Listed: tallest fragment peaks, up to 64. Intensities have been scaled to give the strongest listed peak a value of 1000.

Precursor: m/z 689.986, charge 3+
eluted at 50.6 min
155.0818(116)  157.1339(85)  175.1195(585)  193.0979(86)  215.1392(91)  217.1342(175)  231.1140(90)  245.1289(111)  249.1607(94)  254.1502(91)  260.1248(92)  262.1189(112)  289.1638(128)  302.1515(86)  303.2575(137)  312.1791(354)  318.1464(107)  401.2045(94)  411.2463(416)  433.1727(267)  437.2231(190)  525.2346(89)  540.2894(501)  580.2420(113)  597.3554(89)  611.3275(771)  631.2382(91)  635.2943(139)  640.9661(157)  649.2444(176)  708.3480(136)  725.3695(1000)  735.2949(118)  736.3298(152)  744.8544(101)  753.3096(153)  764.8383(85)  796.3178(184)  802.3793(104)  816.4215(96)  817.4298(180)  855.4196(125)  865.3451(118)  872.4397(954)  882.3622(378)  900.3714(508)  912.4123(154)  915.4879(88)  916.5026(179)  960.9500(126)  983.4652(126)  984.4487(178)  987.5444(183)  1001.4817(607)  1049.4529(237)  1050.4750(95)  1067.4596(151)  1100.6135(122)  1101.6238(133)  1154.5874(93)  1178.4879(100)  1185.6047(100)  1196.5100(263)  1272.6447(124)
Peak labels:
y1	175.1195
y2	312.1791
y3	411.2463
y4	540.2894
y5	611.3275
y6	725.3695
y7	872.4397
y8	1001.4817
y9	1185.6047
y10	1272.6447
y12²⁺	744.8544
y13²⁺	802.3793
y15²⁺	912.4123
y16²⁺	960.9500
y16³⁺	640.9661
b2	245.1289
b3	302.1515
b5	580.2420
b7	796.3178
b9	1067.4596
b10	1196.5100
b13²⁺	764.8383
y6-NH3	708.3480
y7-NH3	855.4196
y8-H2O	983.4652
y8-NH3	984.4487
b8-H2O	865.3451
b9-H2O	1049.4529
b9-H2O²⁺	525.2346
a2	217.1342
internal-PG	155.0818
internal-FN	262.1189
internal-PGY	318.1464
internal-ESK(prop)	401.2045
internal-PGYD	433.1727
internal-PGYDSE	649.2444
Peptide call: FPGYDSESK(prop)EFNAEVHR
Chance of being right: 90%
Could also be: none close
Formula: C92H130N24O31
Source protein: Large ribosomal subunit protein uL18 (RPL5, P46777)
Species: Homo sapiens
Measured neutral mass: 2066.936 Da

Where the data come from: The sample material stems from Homo sapiens. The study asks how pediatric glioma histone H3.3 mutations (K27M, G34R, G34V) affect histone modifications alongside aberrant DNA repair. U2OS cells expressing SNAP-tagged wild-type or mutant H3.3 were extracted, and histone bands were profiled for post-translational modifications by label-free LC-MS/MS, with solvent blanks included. Conditions of this sample: strain: U2OS; material: cells (histone gel bands from total extract). Proteins were subjected to digestion with trypsin. Peptides were fragmented with HCD and the spectra were recorded on Q Exactive HF.